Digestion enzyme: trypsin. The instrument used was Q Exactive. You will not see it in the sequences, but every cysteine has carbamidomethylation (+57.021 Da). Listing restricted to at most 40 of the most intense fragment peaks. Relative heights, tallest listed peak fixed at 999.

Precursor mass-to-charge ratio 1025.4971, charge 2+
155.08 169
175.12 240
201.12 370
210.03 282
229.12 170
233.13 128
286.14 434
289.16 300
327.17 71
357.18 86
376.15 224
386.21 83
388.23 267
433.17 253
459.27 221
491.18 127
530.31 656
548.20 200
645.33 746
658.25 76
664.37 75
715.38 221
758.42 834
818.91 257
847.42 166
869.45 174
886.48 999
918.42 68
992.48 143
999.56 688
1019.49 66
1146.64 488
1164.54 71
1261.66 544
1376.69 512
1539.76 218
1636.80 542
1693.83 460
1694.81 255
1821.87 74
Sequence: DIGAGPYDDFLQIDAAVNR
Reliability: secure, 99%
Calculated monoisotopic mass: 2048.9803 Da | Bonds covered: 17 of 18 | Measured neutral mass: 2048.980 Da
Interpreted peaks: [(155.08, "GP internal"), (175.12, "y1"), (201.12, "a2"), (229.12, "b2"), (286.14, "b3"), (289.16, "y2"), (357.18, "b4"), (376.15, "PYD internal"), (388.23, "y3"), (433.17, "GPYD internal"), (459.27, "y4"), (491.18, "PYDD internal"), (530.31, "y5"), (645.33, "y6"), (758.42, "y7"), (818.91, "y14(2+)"), (847.42, "y15(2+)"), (869.45, "y8-NH3"), (886.48, "y8"), (999.56, "y9"), (1146.64, "y10"), (1164.54, "b11"), (1261.66, "y11"), (1376.69, "y12"), (1539.76, "y13"), (1636.80, "y14"), (1693.83, "y15"), (1821.87, "y17")]